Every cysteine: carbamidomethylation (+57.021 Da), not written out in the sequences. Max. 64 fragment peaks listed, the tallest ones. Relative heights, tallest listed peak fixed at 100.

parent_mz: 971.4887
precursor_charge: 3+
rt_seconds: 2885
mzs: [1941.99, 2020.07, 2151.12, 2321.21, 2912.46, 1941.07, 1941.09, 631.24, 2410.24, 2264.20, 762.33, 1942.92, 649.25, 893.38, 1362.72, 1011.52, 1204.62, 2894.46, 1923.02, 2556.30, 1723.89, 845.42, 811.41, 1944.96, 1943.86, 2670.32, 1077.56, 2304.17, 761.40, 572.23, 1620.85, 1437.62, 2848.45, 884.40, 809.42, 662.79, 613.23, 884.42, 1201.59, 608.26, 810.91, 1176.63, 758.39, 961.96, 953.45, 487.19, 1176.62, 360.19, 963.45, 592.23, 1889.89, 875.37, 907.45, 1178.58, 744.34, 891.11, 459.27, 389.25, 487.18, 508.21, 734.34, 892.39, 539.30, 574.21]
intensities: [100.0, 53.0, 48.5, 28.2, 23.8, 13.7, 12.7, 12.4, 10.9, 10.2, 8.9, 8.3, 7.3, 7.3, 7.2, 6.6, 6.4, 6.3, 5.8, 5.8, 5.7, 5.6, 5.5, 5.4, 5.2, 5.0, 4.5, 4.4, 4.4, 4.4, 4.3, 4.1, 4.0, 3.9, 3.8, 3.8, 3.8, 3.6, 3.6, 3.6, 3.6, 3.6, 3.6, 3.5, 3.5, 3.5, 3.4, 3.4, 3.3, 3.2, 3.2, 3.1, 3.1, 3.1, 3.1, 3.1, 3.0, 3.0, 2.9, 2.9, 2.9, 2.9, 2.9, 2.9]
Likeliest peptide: EIN(deam)M(ox)SGIMPGNYIISVETQTQTVNKK
How sure: good
Formula: C124H206N32O44S2; Share of listed intensity explained: 46%; Backbone bonds with an ion: 11 of 25; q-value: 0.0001; Protein match: T9SS C-terminal target domain-containing protein (D1632_17680, A0A3M7L6A9); Species: Chryseobacterium nematophagum
Ion assignments: 2020.07 y18, 2151.12 y19, 2321.21 y21, 2912.46 precursor, 631.24 b6-H2O, 2264.20 y20, 762.33 b7, 649.25 b6, 893.38 b8, 1362.72 y12, 1204.62 y22 2+, 1923.02 y17, 2670.32 y24, 2304.17 y21-NH3, 1437.62 b13, 1176.62 y10, 592.23 b5, 875.37 b8-H2O, 389.25 y3, 487.18 b4-H2O, 734.34 a7, 574.21 b5-H2O

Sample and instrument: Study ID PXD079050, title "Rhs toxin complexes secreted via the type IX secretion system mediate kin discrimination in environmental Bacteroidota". Species sampled: Chryseobacterium nematophagum. Conditions of this sample: material: culture supernatant (secreted proteins); genotype: wild type; time: overnight culture; extract: TCA precipitation. The digestion used trypsin. Acquisition instrument: timsTOF HT.